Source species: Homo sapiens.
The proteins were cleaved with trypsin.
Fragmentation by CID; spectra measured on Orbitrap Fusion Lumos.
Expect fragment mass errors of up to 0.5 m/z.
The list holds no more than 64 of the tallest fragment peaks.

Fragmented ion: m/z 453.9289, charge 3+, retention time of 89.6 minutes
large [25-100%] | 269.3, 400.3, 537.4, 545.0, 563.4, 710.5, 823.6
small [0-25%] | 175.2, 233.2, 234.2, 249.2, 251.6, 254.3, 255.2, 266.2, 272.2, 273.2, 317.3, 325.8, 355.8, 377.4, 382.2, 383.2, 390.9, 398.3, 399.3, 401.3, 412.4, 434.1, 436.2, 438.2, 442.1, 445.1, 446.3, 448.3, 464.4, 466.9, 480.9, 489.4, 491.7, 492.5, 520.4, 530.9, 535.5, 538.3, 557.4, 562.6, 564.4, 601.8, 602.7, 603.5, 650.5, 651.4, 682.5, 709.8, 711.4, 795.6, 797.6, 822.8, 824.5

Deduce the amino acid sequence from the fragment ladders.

A neutral mass of 1358.765 Da follows from the precursor at m/z 453.9289 with charge 3+.

y ions in order from the C-terminus, measured from water plus a proton (19.018):
y1 175.2: +156.2 = R
y2 272.2: +97.0 = P
y3 400.3: +128.1 = Q
y4 537.4: +137.1 = H
y5 650.5: +113.1 = L/I
y6 797.6: +147.1 = F
Whole peptide (MH+) minus the last y ion: 562.2 = tentatively F + W, or M(+15.99) + W, after taking off the terminal +229.16, order unknown

The b series is read from the N-terminus and starts from a proton (1.007):
b2 464.4: +463.4 = tentatively A + Y, or F + S, or H + P, or M(+15.99) + S, after taking off the terminal +229.16, order unknown
b3 563.4: +99.0 = V
b4 710.5: +147.1 = F
b5 823.6: +113.1 = L/I

These singly charged ions give only part of the sequence: (463.4 Da)VFLHQPR. L = Leu or Ile.

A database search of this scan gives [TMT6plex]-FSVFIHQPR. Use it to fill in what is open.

463.4 = [TMT6plex]-FS (calculated 463.263)
Whole peptide: calculated 1358.766 Da, measured 1358.765.

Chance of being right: 99%
Ions assigned: 175.2 y(1) | 272.2 y(2) | 400.3 y(3) | 537.4 y(4) | 269.3 y(4)^2+ | 650.5 y(5) | 325.8 y(5)^2+ | 797.6 y(6) | 399.3 y(6)^2+ | 464.4 b(2) | 563.4 b(3) | 710.5 b(4) | 355.8 b(4)^2+ | 823.6 b(5) | 480.9 b(6)^2+ | 545.0 b(7)^2+ | 382.2 y(3)-18 | 520.4 y(4)-17 | 448.3 precursor-18^3+ | 401.3 y(3) M+1 | 538.3 y(4) M+1 | 564.4 b(3) M+1 | 651.4 y(5) M+1 | 711.4 b(4) M+1 | 824.5 b(5) M+1